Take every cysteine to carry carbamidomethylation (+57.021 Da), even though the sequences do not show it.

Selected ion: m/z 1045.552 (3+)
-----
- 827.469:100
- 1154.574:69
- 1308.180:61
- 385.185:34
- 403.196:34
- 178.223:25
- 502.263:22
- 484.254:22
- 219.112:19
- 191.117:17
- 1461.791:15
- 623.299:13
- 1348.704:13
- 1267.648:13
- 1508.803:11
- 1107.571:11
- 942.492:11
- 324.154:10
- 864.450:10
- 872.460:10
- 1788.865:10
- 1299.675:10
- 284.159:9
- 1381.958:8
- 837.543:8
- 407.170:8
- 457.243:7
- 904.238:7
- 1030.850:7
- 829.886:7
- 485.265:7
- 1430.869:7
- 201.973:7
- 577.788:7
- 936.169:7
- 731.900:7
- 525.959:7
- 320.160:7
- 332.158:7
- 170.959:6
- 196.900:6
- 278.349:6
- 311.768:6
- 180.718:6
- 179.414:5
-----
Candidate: AFTTVPPELADQLKDLQIPDDPASAIAAAR
Confidence in the match: fairly high, 90%
Modified residues: none; Chemical formula: C139H224N36O46; Calculated monoisotopic mass: 3133.6295 Da; Matched intensity: 60%; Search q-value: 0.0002; Protein match: LGFP repeat protein (MSMEG_2739, A0QVY4); Position in protein: 200-229; Taxon: Mycolicibacterium smegmatis; Order not fixed by the main ion series: A1-F2, T4-V5, P6-D15, L16-Q17, P19-D20, P22-R30
Marked peaks:
ion	m/z
y9	827.47
y12	1154.57
y25(2+)	1308.18
b4-18	403.20
b5-18	502.26
b2	219.11
a2	191.12
PPELAD internal	623.30
y26-18(2+)	1348.70
y13	1267.65
y15	1508.80
y10	942.49
PPE internal	324.15
y25-17(2+)	1299.68
y12(2+)	577.79
b3	320.16

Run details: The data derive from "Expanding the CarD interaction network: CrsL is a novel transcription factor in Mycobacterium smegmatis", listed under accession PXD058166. Sample species: Mycolicibacterium smegmatis. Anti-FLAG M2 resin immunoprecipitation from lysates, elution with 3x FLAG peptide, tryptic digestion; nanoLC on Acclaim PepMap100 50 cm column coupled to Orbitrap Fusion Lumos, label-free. Digestion enzyme: trypsin. The mass spectrometer used was Orbitrap Fusion Lumos, with HCD as the fragmentation method.